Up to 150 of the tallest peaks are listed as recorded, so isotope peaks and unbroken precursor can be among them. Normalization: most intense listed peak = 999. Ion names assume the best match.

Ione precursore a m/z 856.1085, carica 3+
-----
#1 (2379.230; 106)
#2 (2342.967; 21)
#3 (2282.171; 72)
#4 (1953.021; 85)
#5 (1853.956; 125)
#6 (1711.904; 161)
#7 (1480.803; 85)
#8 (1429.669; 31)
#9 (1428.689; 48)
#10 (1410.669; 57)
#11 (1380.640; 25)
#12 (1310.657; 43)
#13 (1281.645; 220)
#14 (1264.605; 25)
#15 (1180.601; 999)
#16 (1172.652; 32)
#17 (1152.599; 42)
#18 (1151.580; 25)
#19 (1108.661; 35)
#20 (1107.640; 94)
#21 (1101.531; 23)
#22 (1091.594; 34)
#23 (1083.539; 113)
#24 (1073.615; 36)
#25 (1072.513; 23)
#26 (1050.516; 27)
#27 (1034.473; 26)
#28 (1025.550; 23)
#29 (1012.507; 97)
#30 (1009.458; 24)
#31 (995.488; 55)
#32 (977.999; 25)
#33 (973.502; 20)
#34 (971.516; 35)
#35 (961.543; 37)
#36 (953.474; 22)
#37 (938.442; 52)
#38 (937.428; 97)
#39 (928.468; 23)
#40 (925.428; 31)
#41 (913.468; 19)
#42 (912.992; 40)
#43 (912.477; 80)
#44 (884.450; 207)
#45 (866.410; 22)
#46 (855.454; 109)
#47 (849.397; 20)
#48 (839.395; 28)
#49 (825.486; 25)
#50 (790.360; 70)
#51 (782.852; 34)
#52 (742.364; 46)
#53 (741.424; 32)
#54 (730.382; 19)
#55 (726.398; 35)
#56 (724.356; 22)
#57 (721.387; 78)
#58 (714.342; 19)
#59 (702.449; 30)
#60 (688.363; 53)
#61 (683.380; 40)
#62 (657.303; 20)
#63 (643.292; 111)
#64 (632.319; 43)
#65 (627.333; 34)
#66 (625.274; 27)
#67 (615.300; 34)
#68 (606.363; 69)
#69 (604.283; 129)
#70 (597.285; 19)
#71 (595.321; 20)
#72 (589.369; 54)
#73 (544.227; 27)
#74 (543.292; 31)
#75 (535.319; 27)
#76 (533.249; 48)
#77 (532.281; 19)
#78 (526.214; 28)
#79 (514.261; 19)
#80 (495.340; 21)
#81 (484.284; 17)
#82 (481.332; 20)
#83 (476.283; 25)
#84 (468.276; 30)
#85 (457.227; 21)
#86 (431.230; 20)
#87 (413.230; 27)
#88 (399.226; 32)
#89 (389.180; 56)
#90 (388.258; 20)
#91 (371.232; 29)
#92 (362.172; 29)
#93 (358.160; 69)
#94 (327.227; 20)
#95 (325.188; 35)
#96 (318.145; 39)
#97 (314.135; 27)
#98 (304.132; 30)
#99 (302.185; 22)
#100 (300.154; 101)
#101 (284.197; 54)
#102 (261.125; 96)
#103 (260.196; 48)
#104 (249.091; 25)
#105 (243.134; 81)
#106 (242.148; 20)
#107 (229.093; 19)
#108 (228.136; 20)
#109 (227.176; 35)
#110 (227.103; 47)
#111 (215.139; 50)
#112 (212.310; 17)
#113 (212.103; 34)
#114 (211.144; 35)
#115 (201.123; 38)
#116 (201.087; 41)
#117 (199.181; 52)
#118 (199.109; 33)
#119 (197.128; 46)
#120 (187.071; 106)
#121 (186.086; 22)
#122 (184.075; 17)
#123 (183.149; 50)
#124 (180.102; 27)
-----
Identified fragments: 260.196 is y2, 388.258 is y3, 535.319 is y4, 606.363 is y5, 721.387 is y6, 884.450 is y7, 1012.507 is y8, 1083.539 is y9, 1180.601 is y10, 1281.645 is y11, 1428.689 is y12, 1711.904 is y15, 912.992 is y16^2+, 187.071 is b2, 300.154 is b3, 544.227 is b5, 643.292 is b6, 742.364 is b7, 912.477 is b9, 1025.550 is b10, 371.232 is y3-NH3, 995.488 is y8-NH3, 1264.605 is y11-NH3, 632.319 is y11-H2O^2+, 1410.669 is y12-H2O, 526.214 is b5-H2O, 625.274 is b6-H2O, 724.356 is b7-H2O, 615.300 is a6, 199.109 is internal TP, 199.181 is internal LL-CO, 215.139 is internal EL-CO, 227.176 is internal LL, 242.148 is internal QL, 243.134 is internal EL, 249.091 is internal M[+15.9949]T, 261.125 is internal LM[+15.9949], 284.197 is internal LGL, 358.160 is internal LED, 362.172 is internal LM[+15.9949]T, 431.230 is internal GLLM[+15.9949], 457.227 is internal LEDV
Plausible peptides:
1. GELEDVVLGLLM[+15.9949]TPAQYDAFQLK (prob. 99%)
Monoisotopic mass: 2565.3036 Da; Precursor error: +0.0 ppm; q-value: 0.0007; Protein match: Annexin A1a isoform X1 (anxa1a, A0A8M3AS99); Organism: Danio rerio; Neutral mass: 2565.304 Da; Residues the ladder does not order: G1-E2, E4-D5, L22-K23

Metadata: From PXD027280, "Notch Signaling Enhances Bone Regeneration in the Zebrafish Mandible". Sample source (organism): Danio rerio. The study asks how Notch signaling affects bone regeneration after mandibular injury in zebrafish, using pharmacological Notch inhibition and conditional transgenic Notch stimulation. Proteomics of the regenerating mandible tissue was used to examine how Notch shapes the metabolic landscape of the callus. Experimental condition: material: regenerating mandible tissue. The protease here was trypsin. Mass spectrometer used: Q Exactive HF. These are deconvoluted peaks, so an ion of higher charge, the precursor included, can appear at its 1+ m/z.